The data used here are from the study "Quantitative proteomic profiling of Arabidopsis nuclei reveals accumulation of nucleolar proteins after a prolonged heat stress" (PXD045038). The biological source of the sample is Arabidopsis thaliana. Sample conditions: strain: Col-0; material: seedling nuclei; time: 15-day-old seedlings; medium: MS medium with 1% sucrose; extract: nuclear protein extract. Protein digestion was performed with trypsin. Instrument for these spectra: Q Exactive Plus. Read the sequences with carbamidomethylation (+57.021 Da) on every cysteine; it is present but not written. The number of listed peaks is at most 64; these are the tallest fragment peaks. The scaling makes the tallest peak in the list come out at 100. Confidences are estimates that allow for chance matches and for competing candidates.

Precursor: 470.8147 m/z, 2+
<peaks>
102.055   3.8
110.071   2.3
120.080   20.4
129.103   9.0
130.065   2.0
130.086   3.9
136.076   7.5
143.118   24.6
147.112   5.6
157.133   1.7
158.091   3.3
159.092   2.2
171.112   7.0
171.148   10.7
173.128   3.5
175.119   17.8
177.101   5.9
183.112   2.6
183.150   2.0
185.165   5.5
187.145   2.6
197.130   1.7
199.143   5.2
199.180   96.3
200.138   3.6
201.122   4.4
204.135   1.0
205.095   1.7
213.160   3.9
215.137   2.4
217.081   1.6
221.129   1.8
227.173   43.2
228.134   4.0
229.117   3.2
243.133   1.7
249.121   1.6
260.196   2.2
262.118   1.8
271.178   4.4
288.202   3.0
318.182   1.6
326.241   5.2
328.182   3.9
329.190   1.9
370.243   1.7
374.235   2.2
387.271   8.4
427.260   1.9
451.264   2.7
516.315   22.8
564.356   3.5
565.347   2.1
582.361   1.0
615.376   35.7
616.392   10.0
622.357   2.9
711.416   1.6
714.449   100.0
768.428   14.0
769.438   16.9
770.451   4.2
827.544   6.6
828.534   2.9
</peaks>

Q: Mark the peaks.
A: 175.12 y1 +R | 288.20 y2 +L | 387.27 y3 +V | 516.32 y4 +E | 615.38 y5 +V | 714.45 y6 +V | 827.54 y7 +I | 227.17 b2 +LI | 326.24 b3 +V | 158.09 y1-NH3 | 271.18 y2-NH3 | 370.24 y3-NH3 | 199.18 a2 | 171.15 internal VV-CO | 185.17 internal IV-CO | 199.14 internal VV | 201.12 internal VE-CO | 213.16 internal IV | 229.12 internal VE | 102.06 imm(E)

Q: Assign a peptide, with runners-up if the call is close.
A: LIVVEVLR (good, 85%) or LIVVDLLR (speculative, 15%)